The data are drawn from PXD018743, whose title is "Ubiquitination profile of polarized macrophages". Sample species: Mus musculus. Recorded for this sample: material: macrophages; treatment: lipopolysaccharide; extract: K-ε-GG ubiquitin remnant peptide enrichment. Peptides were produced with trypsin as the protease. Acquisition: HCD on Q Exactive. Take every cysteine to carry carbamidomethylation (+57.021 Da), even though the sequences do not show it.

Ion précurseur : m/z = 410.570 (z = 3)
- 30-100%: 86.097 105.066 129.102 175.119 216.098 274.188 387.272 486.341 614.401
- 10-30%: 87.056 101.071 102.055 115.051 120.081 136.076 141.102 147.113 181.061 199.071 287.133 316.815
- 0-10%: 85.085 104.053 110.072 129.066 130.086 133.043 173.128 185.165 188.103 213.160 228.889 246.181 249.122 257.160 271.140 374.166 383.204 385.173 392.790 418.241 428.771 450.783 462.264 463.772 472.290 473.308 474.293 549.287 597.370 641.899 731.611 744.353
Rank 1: SQASK(gg)QVIVR - 0.99
Modified residues: a diglycine remnant of ubiquitin on K5
Elemental formula: C51H92N18O17
Monoisotopic mass: 1228.6888 Da
Cleavages seen: 8 of 9
Protein match: Meiosis regulator and mRNA stability factor 1 (Marf1, Q8BJ34)
Position in protein: 1179-1188
Taxon: Mus musculus
Fragment matches: {"y1": 175.12, "y2": 274.19, "y3": 387.27, "y4": 486.34, "y5": 614.40, "y6(2+)": 428.77, "y7(2+)": 472.29, "b2": 216.10, "b3": 287.13, "b4": 374.17, "b6": 744.35, "y2-NH3": 257.16, "y5-NH3": 597.37, "y7-NH3(2+)": 463.77, "b2-NH3": 199.07, "a2": 188.10, "internal-VI-CO": 185.17, "internal-VI": 213.16, "imm L/I": 86.10, "imm Q": 101.07}